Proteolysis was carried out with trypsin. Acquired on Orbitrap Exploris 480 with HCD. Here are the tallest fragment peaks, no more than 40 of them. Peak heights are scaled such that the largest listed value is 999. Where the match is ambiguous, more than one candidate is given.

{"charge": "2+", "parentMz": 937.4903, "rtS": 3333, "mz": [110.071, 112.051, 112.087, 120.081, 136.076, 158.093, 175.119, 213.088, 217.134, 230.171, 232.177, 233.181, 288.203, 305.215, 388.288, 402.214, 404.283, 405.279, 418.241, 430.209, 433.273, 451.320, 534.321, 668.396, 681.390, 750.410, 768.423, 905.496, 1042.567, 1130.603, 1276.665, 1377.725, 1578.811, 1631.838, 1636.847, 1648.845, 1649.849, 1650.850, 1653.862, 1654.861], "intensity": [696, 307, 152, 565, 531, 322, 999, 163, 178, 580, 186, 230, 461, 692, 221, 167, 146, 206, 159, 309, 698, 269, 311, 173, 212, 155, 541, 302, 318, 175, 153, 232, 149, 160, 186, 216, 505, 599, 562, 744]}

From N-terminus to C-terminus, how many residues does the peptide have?
Residues: 13.

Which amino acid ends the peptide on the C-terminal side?
Arginine, R.

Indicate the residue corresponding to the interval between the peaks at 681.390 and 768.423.
The spacing of 87.033 matches serine (S), whose residue mass is 87.032.

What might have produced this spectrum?
(tmtpro)-QTFSPFGQIM(ox)EIR, 99%

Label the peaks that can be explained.
175.12 [y1+] | 288.20 [y2+] | 433.27 [b1+] | 534.32 [b2+] | 681.39 [b3+] | 768.42 [b4+] | 158.09 [y1-NH3+] | 1042.57 [y9-CH4SO+] | 1276.67 [y11-CH4SO+] | 1377.73 [y12-CH4SO+] | 750.41 [b4-H2O+] | 405.28 [a1+] | 905.50 [parent-CH4SO++] | 430.21 [internal-PFGQ] | 112.09 [R-NH3 immonium] | 120.08 [F immonium] | 305.22 [whole tag]

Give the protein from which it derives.
Cytotoxic granule associated RNA binding protein TIA1 (TIA1, P31483), residues 232 to 244; number of other genes with the same peptide: 1.

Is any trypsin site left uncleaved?
Missed sites: 0.

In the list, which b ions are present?
b1, b2, b3 and b4.